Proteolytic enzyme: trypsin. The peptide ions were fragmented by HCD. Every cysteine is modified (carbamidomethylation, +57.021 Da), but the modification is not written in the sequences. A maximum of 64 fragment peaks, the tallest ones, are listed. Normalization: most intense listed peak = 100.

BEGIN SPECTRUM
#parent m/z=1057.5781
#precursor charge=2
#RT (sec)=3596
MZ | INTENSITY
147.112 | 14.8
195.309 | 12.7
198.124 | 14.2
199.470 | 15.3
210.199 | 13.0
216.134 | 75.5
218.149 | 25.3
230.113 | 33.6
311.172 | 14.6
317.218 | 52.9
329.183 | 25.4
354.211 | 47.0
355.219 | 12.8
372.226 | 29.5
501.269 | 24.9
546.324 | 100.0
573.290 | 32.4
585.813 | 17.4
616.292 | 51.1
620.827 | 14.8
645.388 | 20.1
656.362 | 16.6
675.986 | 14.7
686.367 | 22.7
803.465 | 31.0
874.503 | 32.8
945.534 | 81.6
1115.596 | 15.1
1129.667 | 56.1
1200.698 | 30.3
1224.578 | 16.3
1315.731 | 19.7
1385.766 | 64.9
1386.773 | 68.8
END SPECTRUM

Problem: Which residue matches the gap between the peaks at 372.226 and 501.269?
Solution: Subtraction gives 129.043, which matches the residue mass of glutamate (E) (129.043).

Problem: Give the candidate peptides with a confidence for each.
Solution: (+43.01)-SKLEDIANAALAASAVTQVAK
Conf.: 0.99

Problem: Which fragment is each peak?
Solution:
* 147.112 = y(1)
* 218.149 = y(2)
* 230.113 = int. TQ
* 311.172 = int. VTQ-H2O
* 317.218 = y(3)
* 329.183 = int. VTQ
* 354.211 = b(3)-H2O
* 372.226 = b(3)
* 501.269 = b(4)
* 546.324 = y(5)
* 616.292 = b(5)
* 620.827 = b(12)++
* 645.388 = y(6)
* 803.465 = y(8)
* 874.503 = y(9)
* 945.534 = y(10)
* 1129.667 = y(12)
* 1200.698 = y(13)
* 1385.766 = y(15)
* 1386.773 = y(15) M+1